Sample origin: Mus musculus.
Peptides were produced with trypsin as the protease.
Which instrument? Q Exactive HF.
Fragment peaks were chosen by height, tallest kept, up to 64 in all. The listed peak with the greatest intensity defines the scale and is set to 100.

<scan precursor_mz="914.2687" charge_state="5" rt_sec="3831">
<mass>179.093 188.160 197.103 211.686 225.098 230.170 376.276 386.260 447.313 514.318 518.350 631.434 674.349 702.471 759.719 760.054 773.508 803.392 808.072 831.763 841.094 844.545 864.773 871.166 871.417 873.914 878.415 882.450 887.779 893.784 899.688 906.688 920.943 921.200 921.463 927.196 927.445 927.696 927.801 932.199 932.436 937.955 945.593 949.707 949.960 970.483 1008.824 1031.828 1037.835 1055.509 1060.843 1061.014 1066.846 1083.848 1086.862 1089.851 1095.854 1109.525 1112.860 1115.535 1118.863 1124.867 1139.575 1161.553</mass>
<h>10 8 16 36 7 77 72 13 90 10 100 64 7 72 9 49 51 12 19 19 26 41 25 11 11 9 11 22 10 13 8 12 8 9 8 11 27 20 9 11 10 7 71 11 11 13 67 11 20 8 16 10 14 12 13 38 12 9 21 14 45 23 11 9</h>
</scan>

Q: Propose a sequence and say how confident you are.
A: (tmt)-GVQC(cam)EEEEEEK(tmt)K(tmt)DSGVASTEDSSSSHITAAALAAK(tmt)
Est. probability: 99%

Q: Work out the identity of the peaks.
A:
376.276	y1
447.313	y2
518.350	y3
631.434	y4
702.471	y5
773.508	y6
844.545	y7
945.593	y8
386.260	b2
514.318	b3
674.349	b4
803.392	b5
932.436	b6
1139.575	b13(2+)
760.054	b13(3+)
808.072	b15(3+)
841.094	b16(3+)
864.773	b17(3+)
893.784	b18(3+)
970.483	b20(3+)
1008.824	b21(3+)
1037.835	b22(3+)
1066.846	b23(3+)
1095.854	b24(3+)
1124.867	b25(3+)
197.103	internal-SH-CO
225.098	internal-SH
230.170	intact tag

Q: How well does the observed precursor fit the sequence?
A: Taking 914.2684 as the calculated m/z, the error equals +0.4 ppm.

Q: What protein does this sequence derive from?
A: Gephyrin (Gphn, Q8BUV3), residues 209 to 243.

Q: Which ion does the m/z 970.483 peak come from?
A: m/z 970.483 is assigned as b20(3+), that is, the first 20 residues (GVQCEEEEEEKKDSGVASTE), charge 3+.

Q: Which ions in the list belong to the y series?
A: y1, y2, y3, y4, y5, y6, y7 and y8.